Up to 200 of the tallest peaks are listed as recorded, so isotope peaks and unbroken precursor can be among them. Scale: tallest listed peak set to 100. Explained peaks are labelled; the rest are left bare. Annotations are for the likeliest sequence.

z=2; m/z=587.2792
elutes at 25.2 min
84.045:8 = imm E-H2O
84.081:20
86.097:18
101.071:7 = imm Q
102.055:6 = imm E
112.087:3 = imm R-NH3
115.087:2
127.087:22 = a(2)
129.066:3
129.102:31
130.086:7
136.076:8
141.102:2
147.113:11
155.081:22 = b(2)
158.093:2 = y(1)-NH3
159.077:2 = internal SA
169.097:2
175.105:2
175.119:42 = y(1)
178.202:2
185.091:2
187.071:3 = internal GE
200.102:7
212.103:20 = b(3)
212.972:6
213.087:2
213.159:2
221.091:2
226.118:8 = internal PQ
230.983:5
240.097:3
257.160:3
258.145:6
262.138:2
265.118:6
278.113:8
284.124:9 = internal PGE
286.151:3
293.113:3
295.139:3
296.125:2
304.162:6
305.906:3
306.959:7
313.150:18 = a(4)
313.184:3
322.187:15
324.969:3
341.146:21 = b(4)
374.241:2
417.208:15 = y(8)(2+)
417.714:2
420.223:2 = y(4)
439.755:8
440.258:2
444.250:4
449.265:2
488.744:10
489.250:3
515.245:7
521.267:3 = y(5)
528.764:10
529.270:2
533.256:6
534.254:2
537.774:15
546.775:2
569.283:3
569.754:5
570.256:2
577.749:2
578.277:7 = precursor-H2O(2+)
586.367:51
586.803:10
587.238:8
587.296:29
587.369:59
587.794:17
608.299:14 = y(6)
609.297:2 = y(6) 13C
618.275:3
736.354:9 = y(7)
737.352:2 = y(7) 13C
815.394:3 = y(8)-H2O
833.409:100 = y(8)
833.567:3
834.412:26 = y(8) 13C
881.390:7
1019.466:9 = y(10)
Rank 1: GPGEPQSTSASR [confident]
Theoretical neutral mass: 1172.5422 Da; Precursor mass error: +1.4 ppm; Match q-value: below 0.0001; Residues whose order the peaks leave open: G1-P2, S9-S11

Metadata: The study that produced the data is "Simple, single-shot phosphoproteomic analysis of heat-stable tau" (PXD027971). Species listed for the study: Macaca mulatta and Rattus norvegicus. Heat-stable (boiled, high salt, beta-mercaptoethanol) brain lysate; DTT or TCEP reduction, iodoacetamide alkylation, trypsin digestion, C18 desalting; total or TiO2-enriched phosphopeptides; nanoAcquity C18 140 min gradient, Q Exactive Plus, top-20 DDA HCD. The sample: material: dorsolateral prefrontal cortex; time: 25.3 years of age; age group: aged; extract: heat-stable fraction, total lysate (unenriched). Peptides were generated by digestion with trypsin.